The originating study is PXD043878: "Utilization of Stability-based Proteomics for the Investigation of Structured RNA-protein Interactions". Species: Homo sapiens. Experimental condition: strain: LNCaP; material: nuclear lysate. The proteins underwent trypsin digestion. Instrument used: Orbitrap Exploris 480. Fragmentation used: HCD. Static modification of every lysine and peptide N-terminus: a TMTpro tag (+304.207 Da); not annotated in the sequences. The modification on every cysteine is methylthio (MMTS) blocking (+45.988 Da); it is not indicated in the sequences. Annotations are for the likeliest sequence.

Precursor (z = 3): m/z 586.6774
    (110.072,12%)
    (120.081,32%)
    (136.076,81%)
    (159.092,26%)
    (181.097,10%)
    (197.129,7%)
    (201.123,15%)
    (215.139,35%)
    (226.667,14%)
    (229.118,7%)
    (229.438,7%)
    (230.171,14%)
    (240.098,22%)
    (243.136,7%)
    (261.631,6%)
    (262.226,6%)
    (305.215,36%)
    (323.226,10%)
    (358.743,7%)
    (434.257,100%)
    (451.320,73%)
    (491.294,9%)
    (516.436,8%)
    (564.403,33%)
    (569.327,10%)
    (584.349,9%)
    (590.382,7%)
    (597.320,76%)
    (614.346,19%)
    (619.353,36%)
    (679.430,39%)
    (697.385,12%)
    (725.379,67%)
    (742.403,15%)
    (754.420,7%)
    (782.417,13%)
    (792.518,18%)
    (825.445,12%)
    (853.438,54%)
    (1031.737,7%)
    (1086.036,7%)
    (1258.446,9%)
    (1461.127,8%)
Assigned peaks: 136.076 Y immonium, 201.123 int LD-28, 229.118 int LD, 305.215 cleaved tag, 434.257 b1, 451.320 y1, 564.403 y2, 569.327 a2, 597.320 b2, 679.430 y3, 697.385 a3, 725.379 b3, 792.518 y4, 825.445 a4, 853.438 b4
Putative peptide: EYQQLLDIK
Estimated confidence: 0.99
Runners-up: none found
Modifications: only the fixed ones | Molecular formula: C68[13C]14H134N14[15N]4O23 | Calculated mass: 1757.0220 Da | Precursor mass error: -6.6 ppm | Bond coverage: 8 of 8 | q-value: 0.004 | Protein: Keratin, type I cytoskeletal 10 (KRT10, P13645) | Organism: Homo sapiens | Order not shown by the fragments: none